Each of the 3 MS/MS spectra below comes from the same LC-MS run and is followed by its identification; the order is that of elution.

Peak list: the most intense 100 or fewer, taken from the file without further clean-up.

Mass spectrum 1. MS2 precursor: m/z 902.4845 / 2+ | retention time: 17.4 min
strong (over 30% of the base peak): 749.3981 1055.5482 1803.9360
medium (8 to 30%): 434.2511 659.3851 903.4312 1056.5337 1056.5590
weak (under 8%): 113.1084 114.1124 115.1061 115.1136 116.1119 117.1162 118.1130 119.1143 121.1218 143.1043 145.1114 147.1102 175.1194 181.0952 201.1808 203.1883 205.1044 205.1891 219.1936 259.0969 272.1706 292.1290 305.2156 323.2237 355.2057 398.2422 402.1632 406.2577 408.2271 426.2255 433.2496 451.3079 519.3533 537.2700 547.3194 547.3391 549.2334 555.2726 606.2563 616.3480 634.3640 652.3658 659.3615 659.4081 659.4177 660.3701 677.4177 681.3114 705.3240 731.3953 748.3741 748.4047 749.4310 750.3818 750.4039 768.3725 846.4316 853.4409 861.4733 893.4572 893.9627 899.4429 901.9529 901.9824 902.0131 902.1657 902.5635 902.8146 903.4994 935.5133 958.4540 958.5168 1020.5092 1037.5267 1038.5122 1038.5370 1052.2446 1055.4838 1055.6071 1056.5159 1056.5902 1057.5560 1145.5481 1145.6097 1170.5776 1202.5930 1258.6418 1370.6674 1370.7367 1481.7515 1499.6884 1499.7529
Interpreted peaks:
mz,ion
175.1194,y1
659.3851,y6
1055.5482,y10
1170.5776,y11
1370.6674,y13
434.2511,b1
547.3391,b2
634.3640,b3
749.3981,b4
1145.5481,b8
1202.5930,b9
1037.5267,y10-18
1038.5122,y10-17
731.3953,b4-18
406.2577,a1
519.3533,a2
893.4572,p-18(2+)
1803.9360,p
113.1084,reporter
114.1124,reporter
115.1061,reporter
115.1136,reporter
116.1119,reporter
117.1162,reporter
118.1130,reporter
119.1143,reporter
121.1218,reporter
750.4039,b4+i
893.9627,p-18(2+)+i
Top candidate: [iTRAQ8plex]-ELSDPPSDGISNLR
Match confidence: very strong, 99%
Error: +12.6 ppm | Observed mass: 1802.954 Da

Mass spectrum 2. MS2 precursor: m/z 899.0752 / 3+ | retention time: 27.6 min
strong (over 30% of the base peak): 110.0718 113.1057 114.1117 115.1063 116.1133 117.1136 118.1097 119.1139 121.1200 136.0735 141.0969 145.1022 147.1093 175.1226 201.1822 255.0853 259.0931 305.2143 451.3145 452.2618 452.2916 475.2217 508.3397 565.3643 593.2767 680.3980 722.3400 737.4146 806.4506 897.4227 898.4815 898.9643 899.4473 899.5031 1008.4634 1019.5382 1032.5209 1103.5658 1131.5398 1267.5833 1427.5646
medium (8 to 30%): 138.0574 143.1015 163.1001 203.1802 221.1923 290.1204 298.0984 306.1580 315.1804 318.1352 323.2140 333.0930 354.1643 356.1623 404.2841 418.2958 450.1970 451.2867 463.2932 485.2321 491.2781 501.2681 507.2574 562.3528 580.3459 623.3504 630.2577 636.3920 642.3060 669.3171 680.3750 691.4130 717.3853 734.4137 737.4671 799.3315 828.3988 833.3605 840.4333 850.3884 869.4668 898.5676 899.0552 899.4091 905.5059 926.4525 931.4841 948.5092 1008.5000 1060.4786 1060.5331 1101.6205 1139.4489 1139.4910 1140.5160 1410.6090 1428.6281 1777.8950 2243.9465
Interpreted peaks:
mz,ion
306.1580,y2
593.2767,y4
722.3400,y5
850.3884,y6
1008.4634,y8
1139.4910,y9
1427.5646,y11
2243.9465,y18
565.3643,b2
680.3980,b3
737.4146,b4
1131.5398,b7
1428.6281,b9
833.3605,y6-17
1410.6090,b9-18
110.0718,imm. H
136.0735,imm. Y
305.2143,whole tag
113.1057,reporter
114.1117,reporter
115.1063,reporter
116.1133,reporter
117.1136,reporter
118.1097,reporter
119.1139,reporter
121.1200,reporter
Top candidate: [iTRAQ8plex]-FIDGC[Carbamidomethyl]YAHC[Carbamidomethyl]QMGTQETWMR
Match confidence: very strong, 99%
Error: +10.5 ppm | Observed mass: 2694.204 Da

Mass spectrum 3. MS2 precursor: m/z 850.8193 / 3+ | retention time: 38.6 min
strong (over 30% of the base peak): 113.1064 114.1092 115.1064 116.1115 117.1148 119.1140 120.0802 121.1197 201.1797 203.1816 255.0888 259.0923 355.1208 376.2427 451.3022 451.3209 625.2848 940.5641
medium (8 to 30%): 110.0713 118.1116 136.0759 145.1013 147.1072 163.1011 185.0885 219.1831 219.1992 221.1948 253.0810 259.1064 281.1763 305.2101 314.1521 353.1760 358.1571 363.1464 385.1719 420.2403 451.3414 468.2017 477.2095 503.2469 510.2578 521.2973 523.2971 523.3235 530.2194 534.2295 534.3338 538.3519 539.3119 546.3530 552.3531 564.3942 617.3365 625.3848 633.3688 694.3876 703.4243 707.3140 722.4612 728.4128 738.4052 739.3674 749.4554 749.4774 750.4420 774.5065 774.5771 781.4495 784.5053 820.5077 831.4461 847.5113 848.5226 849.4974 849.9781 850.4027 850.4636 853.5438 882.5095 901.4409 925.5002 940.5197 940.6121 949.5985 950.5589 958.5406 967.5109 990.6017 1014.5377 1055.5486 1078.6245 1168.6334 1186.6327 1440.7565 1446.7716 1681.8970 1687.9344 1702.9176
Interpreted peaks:
mz,ion
451.3209,y1
538.3519,y2
625.3848,y3
882.5095,y6
1702.9176,y14
539.3119,b2
749.4554,b4
848.5226,b5
521.2973,b2-18
113.1064,reporter
114.1092,reporter
115.1064,reporter
116.1115,reporter
117.1148,reporter
118.1116,reporter
119.1140,reporter
121.1197,reporter
Top candidate: [iTRAQ8plex]-SFPLVPPSLDDPVTGVSSK[iTRAQ8plex]
Match confidence: strong, 90%
Error: +6.2 ppm | Observed mass: 2549.436 Da

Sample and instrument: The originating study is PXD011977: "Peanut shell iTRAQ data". Sample origin: Arachis hypogaea. Conditions of this sample: run type: fraction series; material: shell; extract: high-pH reversed-phase peptide fraction; itraq channels: mixed treatment conditions. The proteins were cleaved with trypsin. Instrument: TripleTOF 5600.